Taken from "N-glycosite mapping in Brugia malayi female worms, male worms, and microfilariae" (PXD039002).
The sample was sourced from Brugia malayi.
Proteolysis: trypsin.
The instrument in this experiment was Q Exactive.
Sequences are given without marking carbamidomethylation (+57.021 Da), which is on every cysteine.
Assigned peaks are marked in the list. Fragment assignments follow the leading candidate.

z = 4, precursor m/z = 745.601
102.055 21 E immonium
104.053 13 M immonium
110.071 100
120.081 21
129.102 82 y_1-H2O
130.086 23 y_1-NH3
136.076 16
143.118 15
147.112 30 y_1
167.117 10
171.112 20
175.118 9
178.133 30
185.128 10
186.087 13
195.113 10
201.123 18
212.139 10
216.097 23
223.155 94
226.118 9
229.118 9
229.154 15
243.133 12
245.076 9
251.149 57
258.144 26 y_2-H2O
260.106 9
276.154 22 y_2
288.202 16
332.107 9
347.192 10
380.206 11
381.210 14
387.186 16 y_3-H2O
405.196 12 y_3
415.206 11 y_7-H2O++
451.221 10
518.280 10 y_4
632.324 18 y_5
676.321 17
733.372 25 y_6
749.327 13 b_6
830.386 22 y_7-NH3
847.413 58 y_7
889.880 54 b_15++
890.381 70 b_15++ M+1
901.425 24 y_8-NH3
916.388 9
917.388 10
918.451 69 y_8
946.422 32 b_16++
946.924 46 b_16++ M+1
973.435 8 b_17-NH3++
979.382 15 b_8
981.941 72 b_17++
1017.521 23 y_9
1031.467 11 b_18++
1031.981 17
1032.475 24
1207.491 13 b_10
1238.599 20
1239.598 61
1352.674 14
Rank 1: KMMQTEN(deam)DLDKAQEDLAVANTNLEEK
How sure: probable
Chemical formula: C122H203N33O49S2 | Monoisotopic mass: 2978.3849 Da | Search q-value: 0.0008 | Measured neutral mass: 2978.375 Da